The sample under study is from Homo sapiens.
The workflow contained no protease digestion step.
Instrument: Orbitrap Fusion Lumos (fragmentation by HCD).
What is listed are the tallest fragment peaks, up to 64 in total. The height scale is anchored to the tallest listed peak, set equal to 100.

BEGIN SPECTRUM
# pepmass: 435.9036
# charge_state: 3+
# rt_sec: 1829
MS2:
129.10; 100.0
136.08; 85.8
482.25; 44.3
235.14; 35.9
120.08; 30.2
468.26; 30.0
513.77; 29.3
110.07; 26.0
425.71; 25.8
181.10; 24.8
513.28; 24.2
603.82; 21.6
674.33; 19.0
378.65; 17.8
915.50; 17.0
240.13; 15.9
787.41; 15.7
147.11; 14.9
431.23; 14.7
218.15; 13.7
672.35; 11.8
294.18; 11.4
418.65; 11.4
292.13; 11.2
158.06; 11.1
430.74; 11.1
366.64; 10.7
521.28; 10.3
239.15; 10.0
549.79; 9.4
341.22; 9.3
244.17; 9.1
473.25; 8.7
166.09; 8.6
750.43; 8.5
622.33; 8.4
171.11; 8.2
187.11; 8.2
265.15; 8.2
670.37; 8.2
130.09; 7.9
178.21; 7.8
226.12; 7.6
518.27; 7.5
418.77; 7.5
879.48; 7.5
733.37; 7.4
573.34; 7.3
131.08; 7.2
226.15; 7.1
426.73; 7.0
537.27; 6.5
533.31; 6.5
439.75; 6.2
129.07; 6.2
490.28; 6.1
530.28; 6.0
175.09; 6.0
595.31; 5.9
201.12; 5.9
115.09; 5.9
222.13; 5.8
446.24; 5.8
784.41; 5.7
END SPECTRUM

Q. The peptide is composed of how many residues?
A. The peptide has 10 residues.

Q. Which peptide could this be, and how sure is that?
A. VYQKIHNEKF
Match confidence: 99%
Other candidates: none

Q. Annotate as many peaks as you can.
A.
m/z 110.07: immonium H
m/z 120.08: immonium F
m/z 136.08: immonium Y
m/z 166.09: y1
m/z 235.14: a2
m/z 294.18: y2
m/z 513.28: y8-H2O++
m/z 513.77: y8-NH3++
m/z 533.31: int. YQKI
m/z 537.27: y4
m/z 603.82: y9++
m/z 674.33: y5
m/z 787.41: y6
m/z 915.50: y7

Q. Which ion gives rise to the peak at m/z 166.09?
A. The annotation at m/z 166.09 is y1, which stands for the last residue (F), charge 1+.

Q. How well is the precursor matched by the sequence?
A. Theoretical m/z = 435.9032, thus error = +1.0 ppm.